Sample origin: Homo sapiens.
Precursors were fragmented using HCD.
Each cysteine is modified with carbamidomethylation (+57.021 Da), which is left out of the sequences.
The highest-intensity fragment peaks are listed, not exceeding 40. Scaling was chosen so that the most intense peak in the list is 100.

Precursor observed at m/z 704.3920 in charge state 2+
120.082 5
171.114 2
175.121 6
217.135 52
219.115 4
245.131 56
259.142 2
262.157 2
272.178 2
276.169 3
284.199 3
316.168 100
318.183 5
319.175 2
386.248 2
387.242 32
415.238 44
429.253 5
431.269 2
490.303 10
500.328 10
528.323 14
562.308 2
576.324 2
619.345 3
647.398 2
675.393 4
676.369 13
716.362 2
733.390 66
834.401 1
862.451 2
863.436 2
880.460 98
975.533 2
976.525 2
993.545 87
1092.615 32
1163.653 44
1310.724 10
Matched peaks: y1 +R (175.121); y2 +T (276.169); y4 +TL (490.303); y5 +E (619.345); y6 +G (676.369); y7 +G (733.390); y8 +F (880.460); y9 +L (993.545); y10 +V (1092.615); y11 +A (1163.653); y12 +F (1310.724); b2 +PF (245.131); b3 +A (316.168); b4 +V (415.238); b5 +L (528.323); b6 +F (675.393); y2-17 (259.142); y7-17 (716.362); y8-18 (862.451); y8-17 (863.436); y9-18 (975.533); y9-17 (976.525); a2 (217.135); a4 (387.242); a5 (500.328); a6 (647.398); int(AV) (171.114); int(FA) (219.115); int(AVL) (284.199); int(FAV) (318.183); int(FAVL) (431.269); imm. F (120.082)
Best hit: PFAVLFGGETLTR
Confidence in the match: 99%
Mods: none | Theoretical neutral mass: 1406.7558 Da | Explained intensity: 97% | Backbone bonds with an ion: 11 of 12 | From protein: Kelch domain-containing protein 9 (KLHDC9, Q8NEP7) | Position in protein: 269-281 | Protein's organism: Homo sapiens | Order not shown by the fragments: T10-L11